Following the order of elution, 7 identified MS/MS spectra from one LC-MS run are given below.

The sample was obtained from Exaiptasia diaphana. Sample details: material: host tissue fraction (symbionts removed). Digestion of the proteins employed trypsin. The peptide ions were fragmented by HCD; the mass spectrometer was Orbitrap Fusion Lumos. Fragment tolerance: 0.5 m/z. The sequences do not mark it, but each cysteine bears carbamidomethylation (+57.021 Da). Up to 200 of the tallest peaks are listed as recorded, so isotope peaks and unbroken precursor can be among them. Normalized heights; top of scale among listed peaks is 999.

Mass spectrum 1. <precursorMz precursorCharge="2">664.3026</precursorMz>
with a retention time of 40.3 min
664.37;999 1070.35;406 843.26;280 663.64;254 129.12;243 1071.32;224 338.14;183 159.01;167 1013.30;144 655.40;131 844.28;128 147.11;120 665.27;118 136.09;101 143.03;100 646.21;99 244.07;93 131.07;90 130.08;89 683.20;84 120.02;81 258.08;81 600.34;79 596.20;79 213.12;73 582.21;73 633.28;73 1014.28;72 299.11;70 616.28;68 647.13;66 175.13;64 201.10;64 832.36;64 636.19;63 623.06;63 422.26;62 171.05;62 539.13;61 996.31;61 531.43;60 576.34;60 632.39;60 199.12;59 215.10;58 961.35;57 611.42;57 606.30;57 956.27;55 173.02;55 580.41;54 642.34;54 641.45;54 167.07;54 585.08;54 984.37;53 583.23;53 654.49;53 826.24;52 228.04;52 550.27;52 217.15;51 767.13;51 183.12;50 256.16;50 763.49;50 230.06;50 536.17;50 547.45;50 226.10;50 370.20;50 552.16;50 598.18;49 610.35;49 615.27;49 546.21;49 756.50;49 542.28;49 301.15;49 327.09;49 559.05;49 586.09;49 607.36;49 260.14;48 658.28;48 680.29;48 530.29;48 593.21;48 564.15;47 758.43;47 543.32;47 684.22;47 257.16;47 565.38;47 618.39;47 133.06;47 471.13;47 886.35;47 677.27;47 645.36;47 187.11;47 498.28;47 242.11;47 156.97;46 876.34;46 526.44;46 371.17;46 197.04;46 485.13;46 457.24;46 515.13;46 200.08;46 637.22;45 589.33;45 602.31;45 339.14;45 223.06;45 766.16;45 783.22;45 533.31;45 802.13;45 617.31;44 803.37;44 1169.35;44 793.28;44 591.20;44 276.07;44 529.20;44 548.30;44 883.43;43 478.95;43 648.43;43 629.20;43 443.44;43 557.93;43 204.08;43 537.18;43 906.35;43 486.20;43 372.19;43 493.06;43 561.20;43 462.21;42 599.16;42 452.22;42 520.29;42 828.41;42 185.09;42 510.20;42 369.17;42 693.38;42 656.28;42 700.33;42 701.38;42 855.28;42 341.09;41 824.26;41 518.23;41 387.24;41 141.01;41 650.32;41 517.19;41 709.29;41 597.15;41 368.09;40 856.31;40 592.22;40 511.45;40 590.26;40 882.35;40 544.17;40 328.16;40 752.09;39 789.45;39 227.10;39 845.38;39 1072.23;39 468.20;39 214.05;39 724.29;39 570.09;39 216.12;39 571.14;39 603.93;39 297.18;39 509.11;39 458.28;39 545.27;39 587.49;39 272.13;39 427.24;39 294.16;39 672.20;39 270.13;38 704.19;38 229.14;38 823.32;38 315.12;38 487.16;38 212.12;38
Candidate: SAVGGICTEDYR (confidence 99%)
Theoretical neutral mass: 1326.5874 Da; Precursor error: +2.4 ppm; Residues the ladder does not order: S1-A2, E9-D10
Peak identities: 1070.35: y9, 843.26: y6, 1071.32: y9 isotope, 338.14: y2, 159.01: b2, 1013.30: y8, 655.40: prec-H2O++, 844.28: y6 isotope, 136.09: Imm-Y, 683.20: y5, 258.08: b3, 582.21: y4, 1014.28: y8 isotope, 175.13: y1, 956.27: y7, 230.06: a3, 684.22: y5 isotope, 485.13: b6, 141.01: b2-H2O, 315.12: b4

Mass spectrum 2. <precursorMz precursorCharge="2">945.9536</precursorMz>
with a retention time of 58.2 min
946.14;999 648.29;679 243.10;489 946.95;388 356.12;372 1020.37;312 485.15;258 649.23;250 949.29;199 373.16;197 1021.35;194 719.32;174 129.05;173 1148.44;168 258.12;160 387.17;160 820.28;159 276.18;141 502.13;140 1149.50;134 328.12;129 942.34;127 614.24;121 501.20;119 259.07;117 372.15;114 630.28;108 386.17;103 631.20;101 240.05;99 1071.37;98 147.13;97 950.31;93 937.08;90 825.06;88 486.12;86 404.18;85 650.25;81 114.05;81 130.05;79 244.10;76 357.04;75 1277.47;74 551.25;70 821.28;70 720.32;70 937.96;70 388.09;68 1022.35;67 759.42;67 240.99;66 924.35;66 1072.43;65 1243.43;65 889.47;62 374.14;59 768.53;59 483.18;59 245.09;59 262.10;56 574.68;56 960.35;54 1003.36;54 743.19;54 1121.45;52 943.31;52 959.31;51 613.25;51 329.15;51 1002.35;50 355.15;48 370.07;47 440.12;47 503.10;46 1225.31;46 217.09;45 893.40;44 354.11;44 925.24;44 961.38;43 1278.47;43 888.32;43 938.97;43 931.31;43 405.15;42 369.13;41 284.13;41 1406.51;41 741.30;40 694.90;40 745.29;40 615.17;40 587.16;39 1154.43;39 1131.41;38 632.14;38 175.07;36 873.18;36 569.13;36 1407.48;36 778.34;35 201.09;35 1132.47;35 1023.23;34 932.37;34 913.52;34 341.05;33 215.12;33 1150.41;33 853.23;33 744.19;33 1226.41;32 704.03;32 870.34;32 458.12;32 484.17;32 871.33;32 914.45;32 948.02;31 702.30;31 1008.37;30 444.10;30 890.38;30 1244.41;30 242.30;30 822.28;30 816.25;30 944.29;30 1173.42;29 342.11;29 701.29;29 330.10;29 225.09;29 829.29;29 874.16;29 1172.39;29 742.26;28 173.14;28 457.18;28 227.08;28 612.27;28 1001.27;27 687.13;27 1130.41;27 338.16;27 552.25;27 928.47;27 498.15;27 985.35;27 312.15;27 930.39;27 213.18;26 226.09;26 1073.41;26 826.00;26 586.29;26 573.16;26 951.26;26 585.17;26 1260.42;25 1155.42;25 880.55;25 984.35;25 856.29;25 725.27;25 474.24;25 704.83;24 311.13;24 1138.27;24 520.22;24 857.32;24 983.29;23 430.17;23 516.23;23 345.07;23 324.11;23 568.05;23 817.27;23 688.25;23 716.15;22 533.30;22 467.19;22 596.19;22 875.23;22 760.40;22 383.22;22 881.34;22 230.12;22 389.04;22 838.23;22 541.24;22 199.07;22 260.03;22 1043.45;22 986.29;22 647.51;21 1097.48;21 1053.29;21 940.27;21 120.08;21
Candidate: (ac)-AELEEEKAETAPFQEK (confidence 99%)
Theoretical neutral mass: 1889.8895 Da; Precursor error: +1.7 ppm; Residues the ladder does not order: none
Peak identities: 648.29: y5, 243.10: b2, 356.12: b3, 1020.37: y9, 485.15: b4, 649.23: y5 isotope, 949.29: y8, 1021.35: y9 isotope, 719.32: y6, 129.05: y1-H2O, 1148.44: y10, 258.12: y2-H2O, 387.17: y3-NH3, 820.28: y7, 276.18: y2, 1149.50: y10 isotope, 328.12: a3, 942.34: b8, 614.24: b5, 630.28: y5-H2O or y11-H2O++, 386.17: y3-H2O, 1071.37: b9, 147.13: y1, 950.31: y8 isotope, 937.08: prec-H2O++, 825.06: y14++, 486.12: b4 isotope, 404.18: y3, 114.05: b1, 357.04: b3 isotope, 1277.47: y11, 551.25: y4, 821.28: y7 isotope, 720.32: y6 isotope, 924.35: b8-H2O, 1072.43: b9 isotope, 1243.43: b11, 889.47: y15++, 768.53: y13++, 574.68: y10++, 743.19: b6, 943.31: b8 isotope, 925.24: b8-H2O isotope, 1278.47: y11 isotope, 615.17: b5 isotope, 1154.43: b10-H2O, 215.12: a2, 744.19: b6 isotope, 702.30: y6-NH3, 1244.41: b11 isotope, 701.29: y6-H2O, 225.09: b2-H2O, 1172.39: b10, 457.18: a4, 338.16: b3-H2O, 552.25: y4 isotope, 725.27: b6-H2O, 467.19: b4-H2O, 596.19: b5-H2O, 120.08: Imm-F

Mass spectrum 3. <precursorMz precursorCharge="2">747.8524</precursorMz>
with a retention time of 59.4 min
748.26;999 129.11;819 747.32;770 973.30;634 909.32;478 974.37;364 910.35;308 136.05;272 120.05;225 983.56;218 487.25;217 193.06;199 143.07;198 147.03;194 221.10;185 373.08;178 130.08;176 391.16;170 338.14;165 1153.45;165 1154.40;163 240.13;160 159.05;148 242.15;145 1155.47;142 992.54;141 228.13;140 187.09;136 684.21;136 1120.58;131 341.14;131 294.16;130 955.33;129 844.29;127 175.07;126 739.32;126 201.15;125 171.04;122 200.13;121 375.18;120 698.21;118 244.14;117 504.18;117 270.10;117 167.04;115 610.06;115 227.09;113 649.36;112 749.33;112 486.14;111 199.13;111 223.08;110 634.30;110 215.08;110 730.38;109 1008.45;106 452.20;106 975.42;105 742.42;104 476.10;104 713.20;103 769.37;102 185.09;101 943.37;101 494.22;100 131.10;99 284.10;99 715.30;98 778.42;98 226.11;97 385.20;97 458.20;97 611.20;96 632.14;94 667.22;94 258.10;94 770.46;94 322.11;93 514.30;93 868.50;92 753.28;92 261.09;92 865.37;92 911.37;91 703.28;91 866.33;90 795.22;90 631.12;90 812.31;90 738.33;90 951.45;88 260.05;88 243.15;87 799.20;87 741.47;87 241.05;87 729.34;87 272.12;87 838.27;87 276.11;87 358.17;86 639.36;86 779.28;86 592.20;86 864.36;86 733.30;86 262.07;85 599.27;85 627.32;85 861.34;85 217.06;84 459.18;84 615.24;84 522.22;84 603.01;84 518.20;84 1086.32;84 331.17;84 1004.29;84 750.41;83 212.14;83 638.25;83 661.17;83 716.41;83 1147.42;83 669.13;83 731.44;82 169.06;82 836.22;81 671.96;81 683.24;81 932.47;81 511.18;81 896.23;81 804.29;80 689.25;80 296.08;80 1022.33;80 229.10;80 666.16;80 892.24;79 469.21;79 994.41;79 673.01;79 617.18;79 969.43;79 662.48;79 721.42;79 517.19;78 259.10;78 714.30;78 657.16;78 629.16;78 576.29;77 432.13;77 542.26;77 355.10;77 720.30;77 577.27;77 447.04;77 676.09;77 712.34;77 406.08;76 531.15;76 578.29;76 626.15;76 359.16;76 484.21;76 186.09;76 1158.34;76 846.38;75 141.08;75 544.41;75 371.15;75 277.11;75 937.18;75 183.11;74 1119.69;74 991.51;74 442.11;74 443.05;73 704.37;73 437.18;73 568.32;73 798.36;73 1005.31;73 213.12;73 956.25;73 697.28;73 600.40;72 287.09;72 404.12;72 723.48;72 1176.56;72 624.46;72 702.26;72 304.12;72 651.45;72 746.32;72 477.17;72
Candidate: GYTSLPYNM(ox)FTGK (confidence 98%)
Theoretical neutral mass: 1493.6861 Da; Precursor error: +2.8 ppm; Residues the ladder does not order: G1-Y2, P6-Y7, F10-G12
Peak identities: 129.11: y1-H2O, 973.30: y8, 974.37: y8 isotope, 136.05: Imm-Y, 120.05: Imm-F, 193.06: a2, 147.03: y1, 221.10: b2, 391.16: b4-H2O, 294.16: a3, 504.18: b5-H2O, 452.20: y4, 713.20: y6, 322.11: b3, 599.27: y5, 522.22: b5, 1086.32: y9, 304.12: b3-H2O

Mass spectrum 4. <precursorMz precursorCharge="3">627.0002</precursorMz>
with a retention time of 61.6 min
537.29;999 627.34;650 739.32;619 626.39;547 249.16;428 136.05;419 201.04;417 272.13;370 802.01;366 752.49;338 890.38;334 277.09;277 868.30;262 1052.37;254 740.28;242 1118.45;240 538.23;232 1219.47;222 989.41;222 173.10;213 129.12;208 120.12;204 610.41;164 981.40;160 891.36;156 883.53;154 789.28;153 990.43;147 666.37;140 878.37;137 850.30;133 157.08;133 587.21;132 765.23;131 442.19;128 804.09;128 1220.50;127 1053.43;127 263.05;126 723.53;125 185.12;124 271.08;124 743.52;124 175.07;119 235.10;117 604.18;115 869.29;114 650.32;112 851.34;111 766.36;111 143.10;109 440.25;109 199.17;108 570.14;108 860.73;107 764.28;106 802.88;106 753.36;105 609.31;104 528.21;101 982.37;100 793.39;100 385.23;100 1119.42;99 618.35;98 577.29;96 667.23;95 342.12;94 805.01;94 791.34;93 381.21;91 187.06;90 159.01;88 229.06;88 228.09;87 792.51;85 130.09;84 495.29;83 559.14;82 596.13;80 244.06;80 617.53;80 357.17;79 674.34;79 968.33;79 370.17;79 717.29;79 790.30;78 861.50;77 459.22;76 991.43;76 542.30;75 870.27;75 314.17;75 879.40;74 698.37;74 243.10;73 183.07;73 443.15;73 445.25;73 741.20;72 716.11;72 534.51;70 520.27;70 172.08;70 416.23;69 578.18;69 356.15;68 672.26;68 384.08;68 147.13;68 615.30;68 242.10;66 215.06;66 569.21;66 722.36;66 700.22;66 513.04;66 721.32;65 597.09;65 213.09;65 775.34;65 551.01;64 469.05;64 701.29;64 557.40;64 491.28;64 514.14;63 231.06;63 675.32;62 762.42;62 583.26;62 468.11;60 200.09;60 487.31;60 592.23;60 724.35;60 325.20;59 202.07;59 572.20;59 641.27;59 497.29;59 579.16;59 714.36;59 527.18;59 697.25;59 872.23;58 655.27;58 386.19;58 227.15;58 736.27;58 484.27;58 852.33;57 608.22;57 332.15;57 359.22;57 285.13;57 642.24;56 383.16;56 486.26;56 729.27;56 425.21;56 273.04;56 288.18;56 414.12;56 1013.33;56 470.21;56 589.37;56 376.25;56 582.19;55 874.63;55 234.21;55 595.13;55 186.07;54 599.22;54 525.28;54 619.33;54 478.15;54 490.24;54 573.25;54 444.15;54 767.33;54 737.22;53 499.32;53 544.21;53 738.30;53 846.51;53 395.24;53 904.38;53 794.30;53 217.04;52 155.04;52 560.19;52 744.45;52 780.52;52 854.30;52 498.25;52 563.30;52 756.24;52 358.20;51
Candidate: IYVGNLTEVTDEEKLR (confidence 99%)
Theoretical neutral mass: 1877.9735 Da; Precursor error: +2.8 ppm; Residues the ladder does not order: G4-L6, E8-T10
Peak identities: 249.16: a2, 136.05: Imm-Y, 802.01: y14++, 752.49: y13++, 890.38: y7 or b8, 277.09: b2, 1118.45: y9, 1219.47: y10, 989.41: y8 or b9, 610.41: y10++, 883.53: y15++, 789.28: y6, 1220.50: y10 isotope, 271.08: y2-NH3, 175.07: y1, 528.21: y4-NH3, 1119.42: y9 isotope, 495.29: y8++ or b9++, 674.34: y5, 790.30: y6 isotope, 416.23: y3, 288.18: y2

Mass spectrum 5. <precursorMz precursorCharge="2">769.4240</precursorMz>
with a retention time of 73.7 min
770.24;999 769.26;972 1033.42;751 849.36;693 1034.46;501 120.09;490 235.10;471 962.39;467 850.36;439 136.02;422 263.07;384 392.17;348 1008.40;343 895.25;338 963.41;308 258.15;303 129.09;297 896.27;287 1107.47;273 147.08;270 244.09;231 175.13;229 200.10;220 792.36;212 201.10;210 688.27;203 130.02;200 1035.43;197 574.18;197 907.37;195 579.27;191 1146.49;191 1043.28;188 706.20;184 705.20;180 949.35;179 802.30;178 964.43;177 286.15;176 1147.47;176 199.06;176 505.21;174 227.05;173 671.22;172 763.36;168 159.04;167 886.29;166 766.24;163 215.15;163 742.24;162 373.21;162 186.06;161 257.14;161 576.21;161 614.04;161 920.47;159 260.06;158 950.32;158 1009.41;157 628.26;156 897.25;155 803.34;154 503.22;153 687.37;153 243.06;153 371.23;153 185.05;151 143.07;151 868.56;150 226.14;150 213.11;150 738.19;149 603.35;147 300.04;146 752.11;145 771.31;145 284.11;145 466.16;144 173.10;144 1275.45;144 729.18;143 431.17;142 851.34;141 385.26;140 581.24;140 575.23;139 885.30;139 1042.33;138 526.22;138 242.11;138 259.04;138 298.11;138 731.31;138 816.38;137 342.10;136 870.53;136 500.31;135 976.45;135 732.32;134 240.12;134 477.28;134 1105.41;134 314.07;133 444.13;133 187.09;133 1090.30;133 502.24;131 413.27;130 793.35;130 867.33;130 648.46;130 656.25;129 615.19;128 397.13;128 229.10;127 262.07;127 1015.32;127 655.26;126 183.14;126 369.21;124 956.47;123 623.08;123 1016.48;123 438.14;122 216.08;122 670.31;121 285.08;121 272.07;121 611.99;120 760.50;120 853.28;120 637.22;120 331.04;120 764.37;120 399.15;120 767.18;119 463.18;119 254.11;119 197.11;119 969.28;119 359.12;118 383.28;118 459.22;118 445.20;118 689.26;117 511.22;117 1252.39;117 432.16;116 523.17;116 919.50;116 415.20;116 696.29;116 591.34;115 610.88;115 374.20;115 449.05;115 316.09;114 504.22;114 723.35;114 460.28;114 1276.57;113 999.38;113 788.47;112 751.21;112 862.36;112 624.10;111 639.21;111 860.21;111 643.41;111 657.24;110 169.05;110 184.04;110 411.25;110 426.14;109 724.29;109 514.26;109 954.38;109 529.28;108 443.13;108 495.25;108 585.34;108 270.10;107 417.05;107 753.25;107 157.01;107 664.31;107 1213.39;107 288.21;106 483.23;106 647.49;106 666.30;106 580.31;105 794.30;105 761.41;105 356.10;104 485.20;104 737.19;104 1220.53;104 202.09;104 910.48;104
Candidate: YVEIAIGNVIQYR (confidence 99%)
Theoretical neutral mass: 1536.8300 Da; Precursor error: +2.2 ppm; Residues the ladder does not order: Y1-V2, N8-V9, Q11-Y12
Peak identities: 1033.42: y9, 849.36: y7, 1034.46: y9 isotope, 235.10: a2, 962.39: y8, 850.36: y7 isotope, 263.07: b2, 392.17: b3, 963.41: y8 isotope, 175.13: y1, 792.36: y6, 579.27: y4, 1146.49: y10, 505.21: b4, 576.21: b5, 466.16: y3, 793.35: y6 isotope, 760.50: prec-H2O++

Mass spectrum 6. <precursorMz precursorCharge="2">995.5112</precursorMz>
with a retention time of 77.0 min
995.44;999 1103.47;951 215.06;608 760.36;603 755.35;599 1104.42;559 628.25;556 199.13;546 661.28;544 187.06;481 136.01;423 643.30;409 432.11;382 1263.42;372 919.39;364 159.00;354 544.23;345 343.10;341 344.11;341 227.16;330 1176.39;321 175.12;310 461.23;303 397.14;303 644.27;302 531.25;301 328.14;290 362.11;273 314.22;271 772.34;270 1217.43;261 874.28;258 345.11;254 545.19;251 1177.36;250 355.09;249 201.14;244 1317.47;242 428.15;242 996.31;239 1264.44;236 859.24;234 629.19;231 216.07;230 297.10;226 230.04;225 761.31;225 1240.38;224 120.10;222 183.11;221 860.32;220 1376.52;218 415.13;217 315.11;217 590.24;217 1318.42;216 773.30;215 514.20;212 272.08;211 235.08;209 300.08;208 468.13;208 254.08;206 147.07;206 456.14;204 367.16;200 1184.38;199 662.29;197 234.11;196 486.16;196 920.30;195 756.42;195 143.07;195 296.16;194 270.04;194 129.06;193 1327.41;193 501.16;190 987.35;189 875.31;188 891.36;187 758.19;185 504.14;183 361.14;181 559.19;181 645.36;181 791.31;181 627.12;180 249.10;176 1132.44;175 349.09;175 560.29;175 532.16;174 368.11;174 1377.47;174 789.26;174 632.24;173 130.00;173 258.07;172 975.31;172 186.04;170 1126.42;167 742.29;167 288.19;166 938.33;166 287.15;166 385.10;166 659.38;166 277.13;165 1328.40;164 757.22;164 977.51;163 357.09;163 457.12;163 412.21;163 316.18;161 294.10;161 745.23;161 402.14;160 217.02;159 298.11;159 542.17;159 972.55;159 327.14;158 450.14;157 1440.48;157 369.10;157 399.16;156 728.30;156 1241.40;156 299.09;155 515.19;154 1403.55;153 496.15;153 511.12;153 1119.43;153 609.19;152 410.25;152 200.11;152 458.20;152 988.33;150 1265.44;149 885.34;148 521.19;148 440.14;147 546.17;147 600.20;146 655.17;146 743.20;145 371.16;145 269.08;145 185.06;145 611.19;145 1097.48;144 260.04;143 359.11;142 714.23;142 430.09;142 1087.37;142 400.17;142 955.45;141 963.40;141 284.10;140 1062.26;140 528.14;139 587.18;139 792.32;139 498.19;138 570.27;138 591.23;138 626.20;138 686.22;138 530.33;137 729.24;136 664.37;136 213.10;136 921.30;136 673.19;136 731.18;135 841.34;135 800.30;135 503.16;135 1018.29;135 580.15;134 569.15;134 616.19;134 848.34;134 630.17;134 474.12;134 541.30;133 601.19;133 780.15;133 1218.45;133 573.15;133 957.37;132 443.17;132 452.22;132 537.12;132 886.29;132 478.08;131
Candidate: DVISATGENPFVVAEVQSK (confidence 99%)
Theoretical neutral mass: 1989.0055 Da; Precursor error: +1.2 ppm; Residues the ladder does not order: D1-V2, G7-E8, P10-V12
Peak identities: 1103.47: y10, 215.06: b2, 760.36: y7, 755.35: b8-H2O, 1104.42: y10 isotope, 661.28: y6, 187.06: a2, 643.30: y6-H2O, 461.23: y4, 397.14: b4-H2O, 328.14: b3, 362.11: y3, 761.31: y7 isotope, 120.10: Imm-F, 415.13: b4, 590.24: y5, 773.30: b8, 300.08: a3, 147.07: y1, 662.29: y6 isotope, 234.11: y2, 486.16: b5, 756.42: b8-H2O isotope, 129.06: y1-H2O, 587.18: b6, 443.17: y4-H2O

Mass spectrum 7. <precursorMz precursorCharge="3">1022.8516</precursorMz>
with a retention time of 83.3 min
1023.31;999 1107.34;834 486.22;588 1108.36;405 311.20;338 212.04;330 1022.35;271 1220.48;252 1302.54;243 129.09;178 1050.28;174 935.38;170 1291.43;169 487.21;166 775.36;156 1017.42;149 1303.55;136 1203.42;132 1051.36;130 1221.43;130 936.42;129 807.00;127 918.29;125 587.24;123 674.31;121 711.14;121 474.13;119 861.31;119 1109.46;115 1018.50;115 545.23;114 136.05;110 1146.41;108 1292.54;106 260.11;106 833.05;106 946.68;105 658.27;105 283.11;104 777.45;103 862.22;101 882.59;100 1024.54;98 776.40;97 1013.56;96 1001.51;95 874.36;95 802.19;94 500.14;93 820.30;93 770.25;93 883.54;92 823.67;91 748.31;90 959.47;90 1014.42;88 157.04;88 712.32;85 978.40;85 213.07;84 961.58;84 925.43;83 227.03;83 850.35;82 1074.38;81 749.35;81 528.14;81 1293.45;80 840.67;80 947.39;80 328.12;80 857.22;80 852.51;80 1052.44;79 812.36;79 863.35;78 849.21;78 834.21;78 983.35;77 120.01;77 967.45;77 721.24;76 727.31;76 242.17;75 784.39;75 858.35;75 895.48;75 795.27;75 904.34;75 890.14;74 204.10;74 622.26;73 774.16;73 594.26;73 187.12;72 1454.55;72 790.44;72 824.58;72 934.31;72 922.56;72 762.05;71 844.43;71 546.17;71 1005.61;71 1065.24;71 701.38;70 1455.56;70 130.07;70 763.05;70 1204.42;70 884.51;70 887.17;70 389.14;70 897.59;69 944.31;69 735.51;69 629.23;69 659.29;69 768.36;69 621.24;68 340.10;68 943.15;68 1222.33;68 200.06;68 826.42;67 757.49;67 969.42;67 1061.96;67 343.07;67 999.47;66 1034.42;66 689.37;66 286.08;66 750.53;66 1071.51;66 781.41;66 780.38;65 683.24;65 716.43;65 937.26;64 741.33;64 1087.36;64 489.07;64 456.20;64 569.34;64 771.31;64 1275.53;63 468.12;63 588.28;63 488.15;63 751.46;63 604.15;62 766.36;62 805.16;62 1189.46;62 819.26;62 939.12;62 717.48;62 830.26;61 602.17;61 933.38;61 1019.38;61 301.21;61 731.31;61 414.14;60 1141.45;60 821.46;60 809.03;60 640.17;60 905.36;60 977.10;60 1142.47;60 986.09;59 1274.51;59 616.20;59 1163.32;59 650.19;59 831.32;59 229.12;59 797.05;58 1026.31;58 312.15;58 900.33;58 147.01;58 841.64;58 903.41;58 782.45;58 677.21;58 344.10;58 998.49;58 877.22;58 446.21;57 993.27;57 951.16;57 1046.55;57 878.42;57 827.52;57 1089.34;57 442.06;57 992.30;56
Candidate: LKVDEYLGVEGVPNVYAIGDCTSTPEIK (confidence 99%)
Theoretical neutral mass: 3065.5267 Da; Precursor error: +2.0 ppm; Residues the ladder does not order: L1-D4, E5-L7, G8-V9, E10-V12, P13-N14
Peak identities: 1107.34: y10, 486.22: y4, 1108.36: y10 isotope, 1220.48: y11, 1302.54: b12, 1050.28: y9, 935.38: y8, 1291.43: y12, 487.21: y4 isotope, 775.36: y7, 1017.42: b9, 1303.55: b12 isotope, 1203.42: b11 or y11-NH3, 1051.36: y9 isotope, 1221.43: y11 isotope, 936.42: y8 isotope, 807.00: b15++, 918.29: b8 or y8-NH3, 587.24: y5, 674.31: y6, 861.31: b7, 1018.50: b9 isotope, 136.05: Imm-Y, 1146.41: b10 or b21++, 1292.54: y12 isotope, 260.11: y2, 777.45: y14++, 776.40: y7 isotope, 748.31: b6 or b14-H2O++, 1454.55: y13, 1455.56: y13 isotope, 389.14: y3, 757.49: b14++, 999.47: b9-H2O, 456.20: b4, 588.28: y5 isotope, 900.33: b8-H2O, 147.01: y1, 1089.34: y10-H2O